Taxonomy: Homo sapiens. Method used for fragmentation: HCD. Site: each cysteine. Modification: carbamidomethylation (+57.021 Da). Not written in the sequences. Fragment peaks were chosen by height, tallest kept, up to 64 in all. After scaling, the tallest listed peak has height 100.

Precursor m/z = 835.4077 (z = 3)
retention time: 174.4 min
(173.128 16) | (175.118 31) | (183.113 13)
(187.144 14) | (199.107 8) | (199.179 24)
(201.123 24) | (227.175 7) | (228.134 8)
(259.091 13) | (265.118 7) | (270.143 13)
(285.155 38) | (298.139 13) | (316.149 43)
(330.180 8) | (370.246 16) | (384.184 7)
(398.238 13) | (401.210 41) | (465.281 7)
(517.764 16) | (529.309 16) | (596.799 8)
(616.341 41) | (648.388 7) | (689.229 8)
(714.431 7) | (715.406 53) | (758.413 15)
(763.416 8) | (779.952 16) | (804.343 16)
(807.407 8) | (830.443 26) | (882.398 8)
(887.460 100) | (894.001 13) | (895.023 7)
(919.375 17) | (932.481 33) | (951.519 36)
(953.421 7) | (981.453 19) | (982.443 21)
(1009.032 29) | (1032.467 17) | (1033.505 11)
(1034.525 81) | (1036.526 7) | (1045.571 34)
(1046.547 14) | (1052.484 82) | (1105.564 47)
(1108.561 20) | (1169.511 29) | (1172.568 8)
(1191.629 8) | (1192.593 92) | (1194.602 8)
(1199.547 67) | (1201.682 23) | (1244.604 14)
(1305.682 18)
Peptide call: (+42.01)-ANILHDDCAFLSAFGDVSKPER
Chance of being right: 0.90
Modifications: acetylation on the N-terminus; Molecular formula: C109H166N30O36S; Intensity explained: 52%; Protein: Endoplasmic reticulum resident protein 44 (ERP44, Q9BS26); Residues: 182-203; Taxon: Homo sapiens; Precursor neutral mass: 2503.201 Da
Annotated peaks: 175.118 is y1 +R | 401.210 is y3 +PE | 529.309 is y4 +K | 616.341 is y5 +S | 715.406 is y6 +V | 830.443 is y7 +D | 887.460 is y8 +G | 1034.525 is y9 +F | 517.764 is y9^2+ | 1105.564 is y10 +A | 1192.593 is y11 +S | 596.799 is y11^2+ | 1305.682 is y12 +L | 1052.484 is b19^2+ | 384.184 is y3-NH3 | 804.343 is b7-NH3 | 173.128 is internal LS-CO | 183.113 is internal LS-H2O | 199.179 is internal IL-CO | 201.123 is internal LS | 227.175 is internal IL | 228.134 is internal NI